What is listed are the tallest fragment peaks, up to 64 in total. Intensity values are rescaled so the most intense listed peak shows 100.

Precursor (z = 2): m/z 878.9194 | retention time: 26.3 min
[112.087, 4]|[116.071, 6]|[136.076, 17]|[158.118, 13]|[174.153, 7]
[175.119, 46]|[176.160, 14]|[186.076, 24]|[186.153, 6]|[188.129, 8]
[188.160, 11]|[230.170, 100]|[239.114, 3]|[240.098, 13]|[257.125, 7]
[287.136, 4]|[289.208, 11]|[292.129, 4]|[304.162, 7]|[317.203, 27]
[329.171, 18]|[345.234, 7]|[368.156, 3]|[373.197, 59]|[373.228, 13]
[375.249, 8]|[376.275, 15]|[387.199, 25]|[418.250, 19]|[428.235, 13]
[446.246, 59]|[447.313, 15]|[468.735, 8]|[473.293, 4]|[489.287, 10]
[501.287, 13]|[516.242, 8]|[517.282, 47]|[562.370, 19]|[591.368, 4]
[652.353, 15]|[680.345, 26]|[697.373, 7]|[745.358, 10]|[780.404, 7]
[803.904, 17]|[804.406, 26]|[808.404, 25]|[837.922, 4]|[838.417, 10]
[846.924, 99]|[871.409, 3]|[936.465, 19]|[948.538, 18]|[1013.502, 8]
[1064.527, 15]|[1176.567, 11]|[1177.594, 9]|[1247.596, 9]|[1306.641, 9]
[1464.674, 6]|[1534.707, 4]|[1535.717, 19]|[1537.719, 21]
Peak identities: 175.119 (y1), 304.162 (y2), 317.203 (b1), 446.246 (b2), 517.282 (b3), 680.345 (b4), 808.404 (b5), 936.465 (b6), 1064.527 (b7), 1306.641 (b9), 287.136 (y2-NH3), 387.199 (y3-CH4SO), 516.242 (y4-CH4SO), 1013.502 (y8-CH4SO), 1176.567 (y9-CH4SO), 1247.596 (y10-CH4SO), 428.235 (b2-H2O), 289.208 (a1), 418.250 (a2), 489.287 (a3), 652.353 (a4), 846.924 (parent-CH4SO²⁺), 112.087 (immonium R-NH3), 136.076 (immonium Y), 230.170 (intact tag)
ID: [+229.1629]-SEAYQQQIEM[+15.9949]ER
Confidence: 0.90
Not ruled out: -
Chemical formula: C70[13C]4H118N19[15N]O27S
Theoretical neutral mass: 1755.8301 Da
Precursor error: -3.3 ppm
Matched intensity: 58%
Backbone bonds with an ion: 10 of 11
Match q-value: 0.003
Taxon: Mus musculus
Precursor neutral mass: 1755.824 Da
Order not fixed by the main ion series: I8-E9

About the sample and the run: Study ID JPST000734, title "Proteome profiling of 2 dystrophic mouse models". Sample source (organism): Mus musculus. Sample details: strain: C57BL/6 background; material: tibialis anterior muscle; health: mixed: healthy and Duchenne muscular dystrophy models; time: 80 weeks of age; multiplexed genotypes: wild type, mdx, mdx52 (3 mice each); fraction: IEF fraction 33. Enzyme: trypsin. Instrument used: Q Exactive. Fragmentation used: HCD.